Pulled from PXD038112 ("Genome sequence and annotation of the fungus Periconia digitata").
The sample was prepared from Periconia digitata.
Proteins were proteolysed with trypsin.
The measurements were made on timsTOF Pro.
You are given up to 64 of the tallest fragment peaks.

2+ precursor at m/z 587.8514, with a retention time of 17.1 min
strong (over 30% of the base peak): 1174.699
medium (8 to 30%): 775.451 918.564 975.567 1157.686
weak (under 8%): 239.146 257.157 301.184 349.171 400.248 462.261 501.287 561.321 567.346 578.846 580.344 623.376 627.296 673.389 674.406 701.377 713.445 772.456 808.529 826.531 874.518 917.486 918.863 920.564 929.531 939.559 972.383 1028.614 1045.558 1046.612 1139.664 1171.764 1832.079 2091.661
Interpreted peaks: b3 301.184 | y3 349.171 | b4 400.248 | y4 462.261 | y5 561.321 | p-H2O(2+) 578.846 | y6 674.406 | b7 713.445 | y7 775.451 | b8-H2O 808.529 | b8 826.531 | y8 874.518 | y9 975.567 | b10 1028.614 | y10 1046.612 | p 1174.699
Peptide matches:
* KATVTLVLSDK (99%)
Modified residues: none
Monoisotopic mass: 1173.6969 Da
Precursor mass error: -7.4 ppm
Protein match: SCP2 domain-containing protein (PDIGIT_LOCUS12614, A0A9W4XSW8)
Protein positions: 70-80
Species: Periconia digitata
Observed mass: 1173.688 Da
Order not shown by the fragments: S9-D10